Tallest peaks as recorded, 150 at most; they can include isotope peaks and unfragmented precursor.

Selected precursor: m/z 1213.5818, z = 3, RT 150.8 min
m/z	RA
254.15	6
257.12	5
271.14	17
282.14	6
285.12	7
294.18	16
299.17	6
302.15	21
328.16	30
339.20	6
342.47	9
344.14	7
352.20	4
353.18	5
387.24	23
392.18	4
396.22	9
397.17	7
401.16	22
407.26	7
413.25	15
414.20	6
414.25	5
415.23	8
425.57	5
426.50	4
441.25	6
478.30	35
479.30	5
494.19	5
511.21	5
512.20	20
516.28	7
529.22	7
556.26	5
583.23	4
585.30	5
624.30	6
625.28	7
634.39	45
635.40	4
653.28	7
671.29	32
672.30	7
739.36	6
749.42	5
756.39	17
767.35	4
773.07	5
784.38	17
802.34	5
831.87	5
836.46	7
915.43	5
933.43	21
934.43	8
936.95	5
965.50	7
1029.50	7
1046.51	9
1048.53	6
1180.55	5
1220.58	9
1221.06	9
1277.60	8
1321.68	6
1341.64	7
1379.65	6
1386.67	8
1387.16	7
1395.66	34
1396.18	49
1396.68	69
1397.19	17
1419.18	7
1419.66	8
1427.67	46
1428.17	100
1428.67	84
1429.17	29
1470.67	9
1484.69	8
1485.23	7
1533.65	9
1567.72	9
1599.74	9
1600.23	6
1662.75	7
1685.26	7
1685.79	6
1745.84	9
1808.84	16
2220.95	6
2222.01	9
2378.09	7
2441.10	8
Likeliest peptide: AAQGIDDIPFGITSN[Deamidated]TDIFKEYEM[Oxidation]ESDGVALFK
Match confidence: 80%
Other candidates: anything else [20%]
Observed mass: 3637.724 Da
Peaks accounted for:
mz,ion
257.12,internal AQG
271.14,b3
294.18,y2
299.17,internal QGI
302.15,internal PFG
328.16,b4
401.16,internal GIDD
407.26,y3
413.25,a5
414.20,internal QGID
414.25,a5 isotope
415.23,internal IPFG
441.25,b5
478.30,y4
516.28,internal PFGIT
556.26,b6
634.39,y6
635.40,y6 isotope
653.28,b7-H2O
671.29,b7
672.30,b7 isotope
749.42,y7
756.39,a8
767.35,y13++
784.38,b8
836.46,y8
965.50,y9
1048.53,y10-CH4SO
1221.06,y21++
1277.60,y22++
1379.65,y24++
1386.67,b14
1419.18,y25-H2O++
1419.66,y25-NH3++
1428.17,y25++
1428.67,y25++ isotope
1429.17,y25++ 2nd isotope
1484.69,y26++
1533.65,y13
1599.74,y28++
1600.23,y28++ isotope
1808.84,y15
2441.10,y21

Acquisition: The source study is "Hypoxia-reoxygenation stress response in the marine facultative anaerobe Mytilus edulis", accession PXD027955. Sample organism: Mytilus edulis. The sample was digested using trypsin. Measurements were performed with Q Exactive as the instrument.